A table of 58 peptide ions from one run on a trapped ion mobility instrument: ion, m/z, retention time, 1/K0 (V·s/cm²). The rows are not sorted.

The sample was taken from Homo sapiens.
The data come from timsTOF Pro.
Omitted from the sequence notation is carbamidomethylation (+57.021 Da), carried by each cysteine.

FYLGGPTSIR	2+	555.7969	53.9	0.892
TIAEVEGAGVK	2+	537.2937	32.9	0.852
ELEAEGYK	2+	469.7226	24.6	0.821
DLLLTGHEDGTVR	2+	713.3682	44.2	1.017
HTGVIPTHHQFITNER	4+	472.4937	28.0	0.807
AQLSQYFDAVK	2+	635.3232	58.6	0.962
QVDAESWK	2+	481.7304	28.0	0.815
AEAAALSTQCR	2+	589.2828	22.7	0.890
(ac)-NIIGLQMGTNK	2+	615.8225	50.3	0.900
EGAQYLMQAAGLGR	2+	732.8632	62.3	0.997
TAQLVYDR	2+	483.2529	17.6	0.816
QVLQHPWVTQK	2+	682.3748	34.2	0.963
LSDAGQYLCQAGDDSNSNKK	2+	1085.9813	35.6	1.233
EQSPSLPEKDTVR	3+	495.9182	29.2	0.776
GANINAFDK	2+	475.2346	30.7	0.815
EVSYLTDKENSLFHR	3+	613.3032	49.4	0.874
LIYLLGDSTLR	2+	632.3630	72.9	0.950
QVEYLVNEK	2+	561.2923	35.3	0.902
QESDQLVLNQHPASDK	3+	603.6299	32.0	0.880
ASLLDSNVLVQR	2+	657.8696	61.4	0.972
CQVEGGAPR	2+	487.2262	14.1	0.814
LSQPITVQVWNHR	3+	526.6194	51.9	0.812
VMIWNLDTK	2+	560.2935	63.1	0.903
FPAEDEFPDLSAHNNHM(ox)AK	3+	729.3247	47.3	1.002
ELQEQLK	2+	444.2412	24.0	0.798
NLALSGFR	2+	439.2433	47.0	0.812
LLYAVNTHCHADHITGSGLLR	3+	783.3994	47.3	0.980
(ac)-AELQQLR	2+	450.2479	50.6	0.825
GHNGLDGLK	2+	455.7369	17.2	0.817
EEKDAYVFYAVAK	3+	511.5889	50.9	0.805
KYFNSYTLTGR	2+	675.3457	38.7	0.979
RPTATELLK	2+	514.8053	27.6	0.880
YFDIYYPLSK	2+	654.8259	74.5	0.954
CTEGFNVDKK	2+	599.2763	19.6	0.917
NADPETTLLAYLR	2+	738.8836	85.6	0.993
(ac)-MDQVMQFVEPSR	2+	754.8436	93.8	1.018
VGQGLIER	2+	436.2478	29.4	0.791
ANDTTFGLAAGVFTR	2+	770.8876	72.8	1.035
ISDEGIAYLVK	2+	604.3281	59.7	0.915
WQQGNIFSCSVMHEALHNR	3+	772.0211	58.2	0.989
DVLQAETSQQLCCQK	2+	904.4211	44.4	1.100
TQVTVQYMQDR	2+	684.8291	38.3	0.980
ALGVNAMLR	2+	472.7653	48.1	0.827
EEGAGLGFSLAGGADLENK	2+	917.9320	68.6	1.114
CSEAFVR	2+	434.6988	22.5	0.782
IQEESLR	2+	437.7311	21.9	0.801
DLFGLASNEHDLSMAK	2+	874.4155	68.3	1.169
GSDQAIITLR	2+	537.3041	45.3	0.884
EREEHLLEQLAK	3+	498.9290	39.8	0.788
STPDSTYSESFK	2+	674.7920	41.2	0.955
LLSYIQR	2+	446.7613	39.8	0.807
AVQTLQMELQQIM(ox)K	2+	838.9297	65.7	1.088
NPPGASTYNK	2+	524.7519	15.1	0.820
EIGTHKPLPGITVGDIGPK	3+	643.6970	51.7	0.875
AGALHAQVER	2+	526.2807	15.9	0.860
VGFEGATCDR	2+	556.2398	28.9	0.854
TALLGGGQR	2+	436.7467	24.1	0.794
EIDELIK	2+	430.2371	43.2	0.837